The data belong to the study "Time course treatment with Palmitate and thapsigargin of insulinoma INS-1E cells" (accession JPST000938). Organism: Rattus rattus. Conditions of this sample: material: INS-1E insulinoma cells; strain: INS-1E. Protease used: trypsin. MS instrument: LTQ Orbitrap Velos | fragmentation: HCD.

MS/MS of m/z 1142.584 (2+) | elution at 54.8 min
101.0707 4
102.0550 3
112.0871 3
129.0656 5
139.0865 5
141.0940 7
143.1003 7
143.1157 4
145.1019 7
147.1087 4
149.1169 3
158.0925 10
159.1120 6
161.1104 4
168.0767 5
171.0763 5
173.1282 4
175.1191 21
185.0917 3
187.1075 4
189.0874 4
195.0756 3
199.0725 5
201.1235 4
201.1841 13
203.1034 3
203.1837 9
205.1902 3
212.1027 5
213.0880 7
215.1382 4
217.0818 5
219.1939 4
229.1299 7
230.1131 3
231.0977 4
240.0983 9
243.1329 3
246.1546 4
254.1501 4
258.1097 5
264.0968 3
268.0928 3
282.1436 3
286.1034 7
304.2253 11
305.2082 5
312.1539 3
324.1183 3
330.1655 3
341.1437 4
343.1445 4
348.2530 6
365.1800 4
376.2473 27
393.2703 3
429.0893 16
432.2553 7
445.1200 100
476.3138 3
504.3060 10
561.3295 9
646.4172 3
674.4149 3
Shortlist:
- (+304.21)-AQGLTEQTSDTSSLESVAR, probability 0.90
Mods: an iTRAQ 8-plex tag on the N-terminus; Chemical formula: C86[13C]7H158N27[15N]O38; Calculated mass: 2283.1497 Da; Intensity explained: 28%; Bonds covered: 7 of 18; Source protein: Nuclear transcription factor, X-box binding 1 (Nfx1, A0ABK0M1C8); Neutral mass: 2283.153 Da; Stretches of unproven order: T5-E15, S16-V17
Matched peaks:
101.0707 4 imm. Q
102.0550 3 imm. E
112.0871 3 imm. R-17
129.0656 5 none
139.0865 5 none
141.0940 7 none
143.1003 7 none
143.1157 4 none
145.1019 7 none
147.1087 4 none
149.1169 3 none
158.0925 10 y1-17
159.1120 6 none
161.1104 4 none
168.0767 5 none
171.0763 5 none
173.1282 4 none
175.1191 21 y1
185.0917 3 none
187.1075 4 none
189.0874 4 none
195.0756 3 none
199.0725 5 none
201.1235 4 none
201.1841 13 none
203.1034 3 none
203.1837 9 none
205.1902 3 none
212.1027 5 none
213.0880 7 none
215.1382 4 none
217.0818 5 none
219.1939 4 none
229.1299 7 y2-17
230.1131 3 none
231.0977 4 none
240.0983 9 none
243.1329 3 none
246.1546 4 y2
254.1501 4 none
258.1097 5 none
264.0968 3 none
268.0928 3 none
282.1436 3 none
286.1034 7 none
304.2253 11 none
305.2082 5 tag ion
312.1539 3 int(SLE-18)
324.1183 3 none
330.1655 3 int(SLE)
341.1437 4 none
343.1445 4 none
348.2530 6 a1
365.1800 4 none
376.2473 27 b1
393.2703 3 none
429.0893 16 none
432.2553 7 y4
445.1200 100 none
476.3138 3 a2
504.3060 10 b2
561.3295 9 b3
646.4172 3 a4
674.4149 3 b4